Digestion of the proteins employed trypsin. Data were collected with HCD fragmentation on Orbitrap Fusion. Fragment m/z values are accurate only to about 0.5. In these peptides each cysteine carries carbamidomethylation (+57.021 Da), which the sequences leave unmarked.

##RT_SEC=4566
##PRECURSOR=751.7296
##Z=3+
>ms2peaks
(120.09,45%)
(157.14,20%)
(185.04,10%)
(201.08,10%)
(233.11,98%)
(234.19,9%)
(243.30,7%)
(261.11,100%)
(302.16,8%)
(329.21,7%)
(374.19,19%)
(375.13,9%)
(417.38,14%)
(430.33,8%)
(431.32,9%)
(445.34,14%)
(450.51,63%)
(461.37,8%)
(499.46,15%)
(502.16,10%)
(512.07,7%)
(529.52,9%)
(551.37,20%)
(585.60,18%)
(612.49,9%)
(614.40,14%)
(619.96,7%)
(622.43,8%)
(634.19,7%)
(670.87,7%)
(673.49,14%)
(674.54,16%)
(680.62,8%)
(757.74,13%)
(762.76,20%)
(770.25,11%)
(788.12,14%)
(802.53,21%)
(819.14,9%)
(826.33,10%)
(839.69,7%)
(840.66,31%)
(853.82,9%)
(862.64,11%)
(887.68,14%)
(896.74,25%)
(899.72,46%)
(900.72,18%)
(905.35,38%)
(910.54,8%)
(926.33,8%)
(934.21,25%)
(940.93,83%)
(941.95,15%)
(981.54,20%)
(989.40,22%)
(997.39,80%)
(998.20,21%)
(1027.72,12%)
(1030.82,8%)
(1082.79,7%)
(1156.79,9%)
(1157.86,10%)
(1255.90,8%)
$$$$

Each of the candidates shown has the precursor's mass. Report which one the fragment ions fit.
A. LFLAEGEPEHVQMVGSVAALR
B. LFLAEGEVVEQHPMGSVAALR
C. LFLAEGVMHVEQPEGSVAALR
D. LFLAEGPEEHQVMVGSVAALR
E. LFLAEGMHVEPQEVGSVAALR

C
In terms of matched b and y ions, the counts are 13 for A, 12 for B, 21 for C, 14 for D and 19 for E.

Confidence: 99%
Identified fragments: 120.09 -> F immonium; 157.14 -> y1-H2O; 233.11 -> a2; 243.30 -> b2-H2O; 261.11 -> b2; 374.19 -> b3; 430.33 -> y4; 445.34 -> b4; 450.51 -> y9++; 529.52 -> y5; 673.49 -> y7; 762.76 -> y14++; 802.53 -> y8; 840.66 -> y16++; 853.82 -> b16-H2O++; 899.72 -> y9; 900.72 -> y9 isotope; 905.35 -> y17++; 940.93 -> y18++; 997.39 -> y19++